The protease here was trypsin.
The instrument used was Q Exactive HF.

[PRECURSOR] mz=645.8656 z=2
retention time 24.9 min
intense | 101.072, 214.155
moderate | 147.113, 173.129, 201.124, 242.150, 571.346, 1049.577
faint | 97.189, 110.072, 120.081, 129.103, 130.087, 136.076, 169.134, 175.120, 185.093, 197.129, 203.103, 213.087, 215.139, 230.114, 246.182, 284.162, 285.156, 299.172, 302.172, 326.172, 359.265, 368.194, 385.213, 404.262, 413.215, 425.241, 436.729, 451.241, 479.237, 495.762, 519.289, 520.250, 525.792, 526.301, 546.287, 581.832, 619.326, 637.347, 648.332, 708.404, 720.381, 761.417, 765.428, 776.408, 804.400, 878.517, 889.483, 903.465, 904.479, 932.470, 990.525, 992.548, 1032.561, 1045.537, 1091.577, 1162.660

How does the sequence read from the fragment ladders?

Precursor m/z = 645.8656, charge = 2+, neutral mass = 1289.717 Da.

y ions read from the C-terminal end; the starting point is water plus a proton (19.018):
y1 147.113: +128.095 = K
y2 246.182: +99.069 = V
y3 359.265: +113.083 = L/I
y5 571.346: +212.081 = perhaps D + P (order unknown)
y6 708.404: +137.058 = H
y7 765.428: +57.024 = G
y8 878.517: +113.089 = L/I
y9 992.548: +114.031 = N
y10 1049.577: +57.029 = G
y11 1162.660: +113.083 = L/I
What remains between the final y ion and the whole peptide (MH+)? 128.06 = A with the terminal +57.02

In the b series, reading runs from the N-terminus and begins at a proton (1.007):
b2 242.150: +241.143 = perhaps L/I + Q (order unknown)
b3 299.172: +57.022 = G
b4 413.215: +114.043 = N
b5 526.301: +113.086 = L/I
b7 720.381: +194.080 = perhaps G + H (order unknown)
b? 1045.537: +325.156 = a stretch that the mass alone does not identify
Taking water and the last b ion from MH+ leaves 227.18 = perhaps K + V (order unknown)

Together the steps give (cam)-ALGNLGH{212.081}LVK, with each open stretch written as its mass. Leu and Ile weigh the same, so both are written L.

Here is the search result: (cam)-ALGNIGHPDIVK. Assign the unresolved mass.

The gap of 212.081 is PD, calculated 212.080.
Its calculated mass is 1289.709 Da, and the precursor gives 1289.717.

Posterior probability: 0.85
Identified fragments: 101.072 a(1)+; 110.072 H immonium; 129.103 y(1)-H2O+; 130.087 y(1)-NH3+; 147.113 y(1)+; 185.093 int(PD-CO); 213.087 int(PD); 214.155 a(2)+; 242.150 b(2)+; 246.182 y(2)+; 285.156 int(LGN); 299.172 b(3)+; 326.172 int(PDI); 359.265 y(3)+; 413.215 b(4)+; 425.241 int(PDIV); 526.301 b(5)+; 571.346 y(5)+; 581.832 y(11)++; 637.347 p-NH3++; 708.404 y(6)+; 720.381 b(7)+; 765.428 y(7)+; 878.517 y(8)+; 992.548 y(9)+; 1045.537 b(10)+; 1049.577 y(10)+; 1162.660 y(11)+